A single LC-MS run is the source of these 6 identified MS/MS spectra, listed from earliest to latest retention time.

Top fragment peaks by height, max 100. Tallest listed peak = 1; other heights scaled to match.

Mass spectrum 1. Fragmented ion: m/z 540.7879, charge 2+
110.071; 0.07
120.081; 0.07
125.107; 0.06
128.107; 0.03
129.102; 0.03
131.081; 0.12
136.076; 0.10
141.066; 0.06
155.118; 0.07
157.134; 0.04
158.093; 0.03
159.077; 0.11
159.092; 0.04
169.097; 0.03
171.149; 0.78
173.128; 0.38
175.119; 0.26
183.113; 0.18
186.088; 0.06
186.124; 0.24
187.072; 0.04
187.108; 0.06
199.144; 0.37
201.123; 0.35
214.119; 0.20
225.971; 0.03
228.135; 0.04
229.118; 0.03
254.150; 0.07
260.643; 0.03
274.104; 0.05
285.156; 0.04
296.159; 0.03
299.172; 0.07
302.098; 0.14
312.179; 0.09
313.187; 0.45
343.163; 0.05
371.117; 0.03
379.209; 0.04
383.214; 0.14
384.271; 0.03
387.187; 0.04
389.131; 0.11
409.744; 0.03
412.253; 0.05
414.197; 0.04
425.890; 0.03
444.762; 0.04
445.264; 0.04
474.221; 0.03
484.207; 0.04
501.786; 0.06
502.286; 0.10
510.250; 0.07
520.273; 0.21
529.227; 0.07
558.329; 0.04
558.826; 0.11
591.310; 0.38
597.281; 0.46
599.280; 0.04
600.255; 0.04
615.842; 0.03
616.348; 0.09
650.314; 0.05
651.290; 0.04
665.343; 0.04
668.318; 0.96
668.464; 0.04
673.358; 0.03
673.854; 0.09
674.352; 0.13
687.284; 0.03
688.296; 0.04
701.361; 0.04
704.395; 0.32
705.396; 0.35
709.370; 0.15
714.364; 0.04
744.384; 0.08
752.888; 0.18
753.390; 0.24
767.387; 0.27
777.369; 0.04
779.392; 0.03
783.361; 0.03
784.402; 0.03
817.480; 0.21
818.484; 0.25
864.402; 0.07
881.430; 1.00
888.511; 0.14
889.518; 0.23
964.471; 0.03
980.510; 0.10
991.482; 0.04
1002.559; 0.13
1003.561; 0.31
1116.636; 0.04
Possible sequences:
* VVNVASMFGR with an M+1 precursor (confident)
Identified fragments: 175.119 = y1, 379.209 = y3, 510.250 = y4, 597.281 = y5, 668.318 = y6, 767.387 = y7, 881.430 = y8, 199.144 = b2, 313.187 = b3, 412.253 = b4, 701.361 = b7, 158.093 = y1-NH3, 650.314 = y6-H2O, 651.290 = y6-NH3, 864.402 = y8-NH3, 296.159 = b3-NH3, 171.149 = a2, 285.156 = int NVA, 120.081 = imm(F)

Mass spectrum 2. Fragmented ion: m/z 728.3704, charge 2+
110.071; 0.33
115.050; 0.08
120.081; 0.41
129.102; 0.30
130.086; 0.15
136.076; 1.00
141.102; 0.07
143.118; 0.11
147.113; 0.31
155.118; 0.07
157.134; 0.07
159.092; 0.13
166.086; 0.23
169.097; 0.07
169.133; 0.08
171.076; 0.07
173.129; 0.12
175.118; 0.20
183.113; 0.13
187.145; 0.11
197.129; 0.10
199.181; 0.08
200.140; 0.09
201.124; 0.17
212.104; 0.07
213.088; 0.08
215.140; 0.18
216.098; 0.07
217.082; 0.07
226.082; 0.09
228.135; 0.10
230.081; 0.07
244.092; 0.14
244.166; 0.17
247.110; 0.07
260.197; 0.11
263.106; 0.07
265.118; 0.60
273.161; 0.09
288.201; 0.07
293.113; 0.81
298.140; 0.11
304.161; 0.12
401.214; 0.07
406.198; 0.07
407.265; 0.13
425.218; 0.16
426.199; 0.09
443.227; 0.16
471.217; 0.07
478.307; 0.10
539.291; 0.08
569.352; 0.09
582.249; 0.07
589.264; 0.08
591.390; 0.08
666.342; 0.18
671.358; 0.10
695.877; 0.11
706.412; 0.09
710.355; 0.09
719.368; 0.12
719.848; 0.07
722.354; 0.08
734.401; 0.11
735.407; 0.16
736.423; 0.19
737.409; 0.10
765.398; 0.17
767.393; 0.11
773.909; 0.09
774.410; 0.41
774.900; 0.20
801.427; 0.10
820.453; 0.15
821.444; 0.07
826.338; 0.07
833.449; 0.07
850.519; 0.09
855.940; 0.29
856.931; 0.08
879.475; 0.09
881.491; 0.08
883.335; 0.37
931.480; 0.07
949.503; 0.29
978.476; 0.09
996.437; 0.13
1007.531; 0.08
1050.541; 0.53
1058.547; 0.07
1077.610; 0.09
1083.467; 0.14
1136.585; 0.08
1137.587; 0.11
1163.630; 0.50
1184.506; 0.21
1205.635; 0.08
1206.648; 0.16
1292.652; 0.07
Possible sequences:
* YELTENDLAFIK (confident)
Identified fragments: 147.113 = y1, 260.197 = y2, 407.265 = y3, 478.307 = y4, 591.390 = y5, 706.412 = y6, 820.453 = y7, 949.503 = y8, 1050.541 = y9, 1163.630 = y10, 1292.652 = y11, 293.113 = b2, 406.198 = b3, 129.102 = y1-H2O, 130.086 = y1-NH3, 931.480 = y8-H2O, 265.118 = a2, 719.368 = precursor-H2O²⁺, 719.848 = precursor-NH3²⁺, 120.081 = imm(F), 136.076 = imm(Y)

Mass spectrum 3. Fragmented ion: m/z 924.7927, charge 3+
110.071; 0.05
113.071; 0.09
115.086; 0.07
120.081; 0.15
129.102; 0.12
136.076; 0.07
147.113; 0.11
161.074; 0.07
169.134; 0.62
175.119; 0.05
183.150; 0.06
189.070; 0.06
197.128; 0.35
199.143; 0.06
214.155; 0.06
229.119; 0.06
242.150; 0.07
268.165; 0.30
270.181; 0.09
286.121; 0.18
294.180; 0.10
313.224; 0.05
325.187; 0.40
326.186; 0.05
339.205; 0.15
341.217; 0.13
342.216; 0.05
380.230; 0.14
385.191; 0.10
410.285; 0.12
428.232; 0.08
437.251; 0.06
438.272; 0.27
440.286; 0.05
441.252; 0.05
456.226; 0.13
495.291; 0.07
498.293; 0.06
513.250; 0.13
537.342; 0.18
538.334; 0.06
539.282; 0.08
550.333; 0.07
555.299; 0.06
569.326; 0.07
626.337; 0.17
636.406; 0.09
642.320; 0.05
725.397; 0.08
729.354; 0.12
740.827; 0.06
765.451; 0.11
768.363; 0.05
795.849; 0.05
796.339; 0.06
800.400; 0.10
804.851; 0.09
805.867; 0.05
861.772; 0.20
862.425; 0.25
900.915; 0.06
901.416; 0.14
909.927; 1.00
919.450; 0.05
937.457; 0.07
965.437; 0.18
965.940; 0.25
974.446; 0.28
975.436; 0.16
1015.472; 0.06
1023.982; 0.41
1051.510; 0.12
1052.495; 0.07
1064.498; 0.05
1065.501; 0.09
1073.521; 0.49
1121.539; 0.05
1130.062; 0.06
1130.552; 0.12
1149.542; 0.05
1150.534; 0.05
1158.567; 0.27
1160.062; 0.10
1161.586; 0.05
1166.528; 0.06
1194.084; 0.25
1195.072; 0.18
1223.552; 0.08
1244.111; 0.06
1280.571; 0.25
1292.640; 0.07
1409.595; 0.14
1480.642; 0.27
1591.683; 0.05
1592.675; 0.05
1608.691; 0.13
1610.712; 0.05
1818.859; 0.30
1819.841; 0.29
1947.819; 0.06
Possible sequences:
* GMPVAGIVVEPIQAEGGDNHASSNFFK with an M+1 precursor (confident)
Identified fragments: 147.113 = y1, 294.180 = y2, 441.252 = y3, 555.299 = y4, 642.320 = y5, 729.354 = y6, 800.400 = y7, 937.457 = y8, 1051.510 = y9, 1166.528 = y10, 1223.552 = y11, 1280.571 = y12, 1409.595 = y13, 1480.642 = y14, 740.827 = y14²⁺, 1608.691 = y15, 804.851 = y15²⁺, 1818.859 = y17, 909.927 = y17²⁺, 974.446 = y18²⁺, 1023.982 = y19²⁺, 1073.521 = y20²⁺, 1130.062 = y21²⁺, 1158.567 = y22²⁺, 1194.084 = y23²⁺, 861.772 = y25³⁺, 189.070 = b2, 286.121 = b3, 385.191 = b4, 456.226 = b5, 513.250 = b6, 626.337 = b7, 725.397 = b8, 1065.501 = b22²⁺, 129.102 = y1-H2O, 919.450 = y8-H2O, 1591.683 = y15-NH3, 795.849 = y15-H2O²⁺, 796.339 = y15-NH3²⁺, 900.915 = y17-H2O²⁺, 901.416 = y17-NH3²⁺, 965.437 = y18-H2O²⁺, 965.940 = y18-NH3²⁺, 1015.472 = y19-NH3²⁺, 1064.498 = y20-H2O²⁺, 1121.539 = y21-NH3²⁺, 1149.542 = y22-H2O²⁺, 161.074 = a2, 428.232 = a5, 169.134 = int PV-CO, 197.128 = int PV, 199.143 = int VV, 214.155 = int IQ-CO, 229.119 = int VE, 242.150 = int IQ, 268.165 = int PVA, 270.181 = int GIV, 325.187 = int PVAG, 339.205 = int PIQ, 341.217 = int VAGI, 438.272 = int PVAGI, 537.342 = int PVAGIV, 539.282 = int PIQAE, 110.071 = imm(H), 120.081 = imm(F), 1592.675 = y15-NH3 iso1

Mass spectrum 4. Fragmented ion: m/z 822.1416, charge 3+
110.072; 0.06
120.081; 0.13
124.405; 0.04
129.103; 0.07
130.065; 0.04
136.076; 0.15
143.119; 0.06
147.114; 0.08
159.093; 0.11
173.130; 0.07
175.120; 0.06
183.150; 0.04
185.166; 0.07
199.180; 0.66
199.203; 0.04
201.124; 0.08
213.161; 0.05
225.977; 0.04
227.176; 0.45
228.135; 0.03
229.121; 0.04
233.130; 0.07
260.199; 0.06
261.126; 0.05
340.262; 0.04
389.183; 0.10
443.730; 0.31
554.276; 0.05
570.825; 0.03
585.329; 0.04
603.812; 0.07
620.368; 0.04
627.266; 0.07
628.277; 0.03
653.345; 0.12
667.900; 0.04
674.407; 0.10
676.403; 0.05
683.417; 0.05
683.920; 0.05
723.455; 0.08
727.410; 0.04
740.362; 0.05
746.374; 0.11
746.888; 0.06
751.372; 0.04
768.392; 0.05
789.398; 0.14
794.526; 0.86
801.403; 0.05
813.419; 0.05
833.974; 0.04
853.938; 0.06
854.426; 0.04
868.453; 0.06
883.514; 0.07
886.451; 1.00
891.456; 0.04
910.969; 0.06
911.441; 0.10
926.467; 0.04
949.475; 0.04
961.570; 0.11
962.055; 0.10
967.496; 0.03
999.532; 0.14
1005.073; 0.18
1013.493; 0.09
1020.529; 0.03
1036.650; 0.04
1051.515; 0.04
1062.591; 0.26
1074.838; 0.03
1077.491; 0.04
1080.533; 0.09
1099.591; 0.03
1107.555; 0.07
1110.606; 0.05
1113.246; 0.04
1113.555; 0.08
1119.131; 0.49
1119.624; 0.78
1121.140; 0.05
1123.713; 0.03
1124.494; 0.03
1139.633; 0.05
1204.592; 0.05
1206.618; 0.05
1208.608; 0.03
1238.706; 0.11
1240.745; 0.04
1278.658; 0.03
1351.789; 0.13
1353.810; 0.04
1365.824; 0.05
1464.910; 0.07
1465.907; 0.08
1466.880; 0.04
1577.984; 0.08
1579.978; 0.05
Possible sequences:
* LILDSGVVRPTLTVLPPSSEELK with an M+1 precursor (confident)
Identified fragments: 147.114 = y1, 260.199 = y2, 789.398 = y7, 886.451 = y8, 443.730 = y8²⁺, 999.532 = y9, 833.974 = y15²⁺, 883.514 = y16²⁺, 961.570 = y18²⁺, 1005.073 = y19²⁺, 1062.591 = y20²⁺, 1119.131 = y21²⁺, 227.176 = b2, 340.262 = b3, 1365.824 = b13, 683.417 = b13²⁺, 1464.910 = b14, 1577.984 = b15, 129.103 = y1-H2O, 868.453 = y8-H2O, 1110.606 = y21-NH3²⁺, 674.407 = b13-H2O²⁺, 199.180 = a2, 173.130 = int TV-CO, 185.166 = int VL-CO, 201.124 = int TV, 213.161 = int VL, 229.121 = int LD, 627.266 = int PPSSEE, 683.920 = b13²⁺ iso1, 1119.624 = y21²⁺ iso1, 1465.907 = b14 iso1

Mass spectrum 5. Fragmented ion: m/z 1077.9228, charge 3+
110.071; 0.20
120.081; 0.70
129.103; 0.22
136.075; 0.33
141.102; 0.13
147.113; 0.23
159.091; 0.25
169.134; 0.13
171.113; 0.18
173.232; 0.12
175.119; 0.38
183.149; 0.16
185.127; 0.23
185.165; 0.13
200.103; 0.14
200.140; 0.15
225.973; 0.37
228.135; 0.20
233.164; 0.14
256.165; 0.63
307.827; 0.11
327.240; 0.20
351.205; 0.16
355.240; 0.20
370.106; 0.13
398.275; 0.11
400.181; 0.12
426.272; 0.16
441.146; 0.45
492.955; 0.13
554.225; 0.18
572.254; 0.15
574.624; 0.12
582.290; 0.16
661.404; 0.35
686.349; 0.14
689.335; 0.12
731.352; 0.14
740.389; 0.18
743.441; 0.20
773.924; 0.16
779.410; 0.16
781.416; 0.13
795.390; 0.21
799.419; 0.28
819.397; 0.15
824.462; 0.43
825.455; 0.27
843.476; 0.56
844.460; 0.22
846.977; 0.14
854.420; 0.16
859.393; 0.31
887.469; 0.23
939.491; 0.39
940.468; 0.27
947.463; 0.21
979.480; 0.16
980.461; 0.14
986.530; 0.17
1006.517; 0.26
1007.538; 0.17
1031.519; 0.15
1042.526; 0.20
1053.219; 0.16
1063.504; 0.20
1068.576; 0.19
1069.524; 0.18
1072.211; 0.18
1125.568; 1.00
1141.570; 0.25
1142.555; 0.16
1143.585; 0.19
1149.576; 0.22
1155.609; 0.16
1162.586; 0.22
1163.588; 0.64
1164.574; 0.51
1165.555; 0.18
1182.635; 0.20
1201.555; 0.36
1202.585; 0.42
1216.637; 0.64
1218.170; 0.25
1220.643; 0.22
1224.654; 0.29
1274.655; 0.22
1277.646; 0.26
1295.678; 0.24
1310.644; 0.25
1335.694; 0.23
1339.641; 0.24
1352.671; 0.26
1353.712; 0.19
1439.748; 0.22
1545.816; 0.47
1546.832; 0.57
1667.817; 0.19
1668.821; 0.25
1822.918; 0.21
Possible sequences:
* ALAVAQSGTPGPVFIEFPIDTLYPYHLVSK with an M+1 precursor (probable)
Identified fragments: 147.113 = y1, 843.476 = y7, 1006.517 = y8, 1335.694 = y11, 1545.816 = y13, 1216.637 = y21²⁺, 1295.678 = y23²⁺, 185.127 = b2, 256.165 = b3, 355.240 = b4, 426.272 = b5, 799.419 = b9, 129.103 = y1-H2O, 825.455 = y7-H2O, 781.416 = b9-H2O, 327.240 = a4, 398.275 = a5, 351.205 = int PGPV, 110.071 = imm(H), 120.081 = imm(F), 136.075 = imm(Y), 1546.832 = y13 iso1

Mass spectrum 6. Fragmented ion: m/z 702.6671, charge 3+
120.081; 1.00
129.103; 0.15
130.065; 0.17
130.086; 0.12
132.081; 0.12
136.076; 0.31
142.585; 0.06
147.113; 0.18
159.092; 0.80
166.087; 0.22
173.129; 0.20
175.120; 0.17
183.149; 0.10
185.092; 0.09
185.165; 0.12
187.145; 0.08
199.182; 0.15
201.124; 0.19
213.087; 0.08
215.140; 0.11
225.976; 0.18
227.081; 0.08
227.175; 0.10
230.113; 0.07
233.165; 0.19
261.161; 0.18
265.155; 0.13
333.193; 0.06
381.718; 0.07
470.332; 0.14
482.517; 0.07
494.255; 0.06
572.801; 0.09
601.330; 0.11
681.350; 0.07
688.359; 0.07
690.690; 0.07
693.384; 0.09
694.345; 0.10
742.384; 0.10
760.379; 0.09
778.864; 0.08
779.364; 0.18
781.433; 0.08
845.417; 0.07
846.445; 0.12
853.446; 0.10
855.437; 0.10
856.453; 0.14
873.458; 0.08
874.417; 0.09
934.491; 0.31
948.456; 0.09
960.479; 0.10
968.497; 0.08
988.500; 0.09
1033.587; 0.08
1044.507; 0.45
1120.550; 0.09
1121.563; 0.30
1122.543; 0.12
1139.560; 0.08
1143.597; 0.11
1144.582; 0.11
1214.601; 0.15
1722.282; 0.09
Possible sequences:
* WGADN(deam)SLFAVGMSWLHWK (probable)
Identified fragments: 147.113 = y1, 333.193 = y2, 856.453 = y6, 494.255 = y7²⁺, 1044.507 = y8, 1143.597 = y9, 1214.601 = y10, 681.350 = y11²⁺, 129.103 = y1-H2O, 130.086 = y1-NH3, 120.081 = imm(F), 159.092 = imm(W)

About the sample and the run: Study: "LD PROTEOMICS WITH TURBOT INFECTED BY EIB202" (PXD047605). Biological source: Scophthalmus maximus. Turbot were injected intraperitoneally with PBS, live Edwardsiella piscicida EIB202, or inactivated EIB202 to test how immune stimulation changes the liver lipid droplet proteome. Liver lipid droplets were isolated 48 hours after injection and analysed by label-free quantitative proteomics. The sample: material: liver lipid droplets; time: 48 hours post-injection; treatment: PBS injection (control). Enzyme used for proteolysis: trypsin. How were the spectra acquired? On Q Exactive HF, using HCD.